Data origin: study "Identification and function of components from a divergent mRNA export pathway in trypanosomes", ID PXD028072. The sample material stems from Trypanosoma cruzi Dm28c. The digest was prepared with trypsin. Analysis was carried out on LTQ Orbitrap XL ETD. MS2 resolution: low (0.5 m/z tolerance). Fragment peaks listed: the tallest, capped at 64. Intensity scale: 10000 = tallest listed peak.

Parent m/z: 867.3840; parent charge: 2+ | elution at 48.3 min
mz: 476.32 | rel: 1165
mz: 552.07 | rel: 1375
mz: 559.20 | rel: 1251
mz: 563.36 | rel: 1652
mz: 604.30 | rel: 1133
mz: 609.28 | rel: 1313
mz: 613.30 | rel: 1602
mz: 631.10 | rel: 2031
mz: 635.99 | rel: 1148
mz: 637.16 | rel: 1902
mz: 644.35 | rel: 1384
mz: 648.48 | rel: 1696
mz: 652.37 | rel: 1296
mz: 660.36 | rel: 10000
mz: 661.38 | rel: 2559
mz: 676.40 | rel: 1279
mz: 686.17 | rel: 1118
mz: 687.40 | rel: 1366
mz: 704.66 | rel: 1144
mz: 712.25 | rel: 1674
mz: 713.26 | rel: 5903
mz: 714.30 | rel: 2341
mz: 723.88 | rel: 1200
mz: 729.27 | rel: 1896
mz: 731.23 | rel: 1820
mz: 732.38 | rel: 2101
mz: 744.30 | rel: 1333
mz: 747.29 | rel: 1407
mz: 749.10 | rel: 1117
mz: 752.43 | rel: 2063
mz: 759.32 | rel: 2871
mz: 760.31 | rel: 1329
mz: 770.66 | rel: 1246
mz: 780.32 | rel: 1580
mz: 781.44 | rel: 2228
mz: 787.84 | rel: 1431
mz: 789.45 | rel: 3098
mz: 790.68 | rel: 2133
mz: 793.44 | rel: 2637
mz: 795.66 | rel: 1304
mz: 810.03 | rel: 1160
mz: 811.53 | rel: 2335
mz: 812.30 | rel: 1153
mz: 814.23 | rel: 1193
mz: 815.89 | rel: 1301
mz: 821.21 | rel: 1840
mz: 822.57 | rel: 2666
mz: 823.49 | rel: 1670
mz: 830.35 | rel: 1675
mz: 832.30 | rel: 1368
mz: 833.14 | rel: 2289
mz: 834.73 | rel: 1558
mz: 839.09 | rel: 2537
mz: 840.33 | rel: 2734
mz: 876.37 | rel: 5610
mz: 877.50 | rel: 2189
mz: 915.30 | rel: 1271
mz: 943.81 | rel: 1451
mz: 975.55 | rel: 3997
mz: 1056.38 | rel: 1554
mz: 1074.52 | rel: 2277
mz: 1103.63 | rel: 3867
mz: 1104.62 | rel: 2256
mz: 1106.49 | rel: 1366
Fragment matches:
476.32	y(4)
563.36	y(5)
613.30	b(6)-H2O
660.36	y(6)
661.38	y(6) M+1
752.43	y(14)++
759.32	b(7)
760.31	b(7) M+1
789.45	y(7)
810.03	y(15)++
876.37	y(8)
877.50	y(8) M+1
975.55	y(9)
1074.52	b(10)
1103.63	y(10)
1104.62	y(10) M+1
Rank 1: DDGEDVQVSEPSPFGR (near certain)
Modified residues: none
Formula: C72H108N20O30
Backbone bonds with an ion: 9 of 15
Measured neutral mass: 1732.753 Da
Residues whose order the peaks leave open: G3-V6, P13-R16